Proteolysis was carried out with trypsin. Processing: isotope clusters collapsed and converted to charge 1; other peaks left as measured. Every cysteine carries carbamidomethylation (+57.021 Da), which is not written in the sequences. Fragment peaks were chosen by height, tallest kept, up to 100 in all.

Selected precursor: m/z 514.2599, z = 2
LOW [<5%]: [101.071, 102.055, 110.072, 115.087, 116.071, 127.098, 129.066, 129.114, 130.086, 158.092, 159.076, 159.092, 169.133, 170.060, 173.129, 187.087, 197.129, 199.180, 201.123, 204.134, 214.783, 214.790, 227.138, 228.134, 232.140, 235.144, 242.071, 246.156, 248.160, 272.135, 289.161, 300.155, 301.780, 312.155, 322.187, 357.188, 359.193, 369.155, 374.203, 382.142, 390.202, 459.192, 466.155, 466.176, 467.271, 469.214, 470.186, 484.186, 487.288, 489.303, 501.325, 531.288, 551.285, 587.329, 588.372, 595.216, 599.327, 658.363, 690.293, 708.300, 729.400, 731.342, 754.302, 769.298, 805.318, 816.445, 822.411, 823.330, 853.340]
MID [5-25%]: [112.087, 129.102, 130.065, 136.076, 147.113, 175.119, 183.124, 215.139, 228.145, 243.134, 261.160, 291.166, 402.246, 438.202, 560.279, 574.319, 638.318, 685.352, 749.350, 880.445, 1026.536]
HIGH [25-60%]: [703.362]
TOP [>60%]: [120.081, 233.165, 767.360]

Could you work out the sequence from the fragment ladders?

The precursor's neutral mass is 1026.505 Da, given m/z 514.2599 and charge 2+.

y ladder as read from the C-terminus, with water plus a proton (19.018) as the base:
y1 147.113: +128.095 = K
y2 204.134: +57.021 = G
y3 291.166: +87.032 = S
y4 438.202: +147.036 = M(+15.99)
y5 551.285: +113.083 = L/I
y6 638.318: +87.033 = S
y7 767.360: +129.042 = E
y8 880.445: +113.085 = L/I
From the final y ion to the whole peptide (MH+): 147.07 = F

b series, N-terminal residue first, counted from a proton (1.007):
b2 261.160: +260.153 = possibly F + L/I (order not shown)
b3 390.202: +129.042 = E

FLESLM[Oxidation]SGK matches; calculated mass 1026.506 Da. The mass differences alone cannot distinguish L from I.

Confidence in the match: confident
Explained peaks: 147.113 -> y1 | 204.134 -> y2 | 291.166 -> y3 | 438.202 -> y4 | 551.285 -> y5 | 638.318 -> y6 | 767.360 -> y7 | 880.445 -> y8 | 261.160 -> b2 | 390.202 -> b3 | 129.102 -> y1-H2O | 130.086 -> y1-NH3 | 374.203 -> y4-CH4SO | 487.288 -> y5-CH4SO | 574.319 -> y6-CH4SO | 703.362 -> y7-CH4SO | 749.350 -> y7-H2O | 816.445 -> y8-CH4SO | 233.165 -> a2 | 173.129 -> int(SL-CO) | 201.123 -> int(SL) | 215.139 -> int(LE-CO) | 243.134 -> int(LE) | 102.055 -> imm(E) | 120.081 -> imm(F)